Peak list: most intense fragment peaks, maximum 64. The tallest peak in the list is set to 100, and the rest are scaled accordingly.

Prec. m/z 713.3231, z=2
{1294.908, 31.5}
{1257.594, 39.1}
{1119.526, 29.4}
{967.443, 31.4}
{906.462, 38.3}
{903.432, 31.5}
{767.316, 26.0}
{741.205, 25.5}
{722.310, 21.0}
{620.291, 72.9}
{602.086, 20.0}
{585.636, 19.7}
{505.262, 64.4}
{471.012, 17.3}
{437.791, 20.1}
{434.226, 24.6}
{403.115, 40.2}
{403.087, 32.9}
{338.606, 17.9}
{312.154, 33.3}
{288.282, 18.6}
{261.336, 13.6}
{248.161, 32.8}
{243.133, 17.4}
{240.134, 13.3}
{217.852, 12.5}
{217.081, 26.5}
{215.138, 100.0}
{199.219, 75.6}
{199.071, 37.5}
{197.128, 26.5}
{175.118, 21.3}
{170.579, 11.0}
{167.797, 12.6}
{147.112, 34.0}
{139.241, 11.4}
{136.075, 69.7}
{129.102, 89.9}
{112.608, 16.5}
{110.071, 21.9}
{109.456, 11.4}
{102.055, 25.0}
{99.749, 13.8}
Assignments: 147.112: y1+ +K, 248.161: y2+ +T, 434.226: y4+ +GE, 505.262: y5+ +A, 620.291: y6+ +N(deam), 767.316: y7+ +M(ox), 967.443: y9+ +SL, 243.133: b2+ +EL, 129.102: y1-H2O+, 312.154: b3-H2O+, 102.055: a1+, 215.138: a2+
Potential peptides:
1) ELSESLM(ox)N(deam)AGETK | 0.99
Molecular formula: C57H96N14O26S
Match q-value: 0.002
Observed mass: 1424.632 Da
Order taken from the database: E1-L2, S3-E4, S5-L6, G10-E11

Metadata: The origin of the sample is Schistosoma mansoni. The sample: material: esophageal fragment of adult worm; time: adult, 45 days after mouse infection. Digestion: trypsin. Analysis was carried out on Q Exactive HF.